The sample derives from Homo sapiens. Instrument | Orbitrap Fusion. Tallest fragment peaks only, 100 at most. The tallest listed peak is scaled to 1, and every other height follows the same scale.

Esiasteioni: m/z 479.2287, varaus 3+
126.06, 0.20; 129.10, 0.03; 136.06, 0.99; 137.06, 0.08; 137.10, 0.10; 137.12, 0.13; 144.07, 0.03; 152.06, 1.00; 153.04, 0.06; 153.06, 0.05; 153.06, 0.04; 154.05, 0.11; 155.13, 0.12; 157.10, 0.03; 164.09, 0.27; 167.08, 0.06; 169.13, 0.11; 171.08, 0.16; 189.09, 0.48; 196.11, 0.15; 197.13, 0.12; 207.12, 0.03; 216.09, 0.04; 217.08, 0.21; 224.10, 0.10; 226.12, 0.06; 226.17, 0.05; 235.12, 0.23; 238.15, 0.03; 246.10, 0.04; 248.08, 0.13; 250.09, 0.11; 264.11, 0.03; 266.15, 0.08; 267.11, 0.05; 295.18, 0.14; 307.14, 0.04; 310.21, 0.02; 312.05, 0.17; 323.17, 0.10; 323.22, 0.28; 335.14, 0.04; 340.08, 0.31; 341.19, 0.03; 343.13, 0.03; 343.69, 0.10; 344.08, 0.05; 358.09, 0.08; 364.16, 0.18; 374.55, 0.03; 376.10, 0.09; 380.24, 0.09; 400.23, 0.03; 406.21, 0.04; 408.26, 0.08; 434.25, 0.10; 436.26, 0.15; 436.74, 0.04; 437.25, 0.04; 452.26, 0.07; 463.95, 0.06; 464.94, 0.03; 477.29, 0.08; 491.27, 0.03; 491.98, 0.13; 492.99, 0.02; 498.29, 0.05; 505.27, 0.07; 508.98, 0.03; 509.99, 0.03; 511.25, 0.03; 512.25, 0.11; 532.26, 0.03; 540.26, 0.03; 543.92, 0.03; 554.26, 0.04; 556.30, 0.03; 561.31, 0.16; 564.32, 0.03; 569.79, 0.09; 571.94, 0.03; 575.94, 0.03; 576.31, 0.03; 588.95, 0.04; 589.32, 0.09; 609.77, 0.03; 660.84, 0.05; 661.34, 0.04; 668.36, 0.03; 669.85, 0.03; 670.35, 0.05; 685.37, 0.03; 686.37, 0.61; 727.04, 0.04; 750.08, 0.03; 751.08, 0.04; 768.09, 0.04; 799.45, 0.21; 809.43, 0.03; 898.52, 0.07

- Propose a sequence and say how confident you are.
  SEGS[Phospho]PVLPHEPAK[Label:13C(6)15N(2)]
Match probability: 99%

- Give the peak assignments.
  y1 = 155.13, y2 = 226.17, y3 = 323.22, y4 = 452.26, y5 = 589.32, y6 = 686.37, y6++ = 343.69, y7 = 799.45, y7++ = 400.23, y8 = 898.52, y9++ = 498.29, b2 = 217.08, y1-H2O = 137.12, y4-H2O = 434.25, y6-H2O = 668.36, y11-H3PO4++ = 561.31, b4-H3PO4 = 343.13, a2 = 189.09, internal PVL = 310.21, internal PHE = 364.16, internal PHEPA = 532.26

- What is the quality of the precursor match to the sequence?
  The m/z calculates to 479.2285, so the error is +0.5 ppm.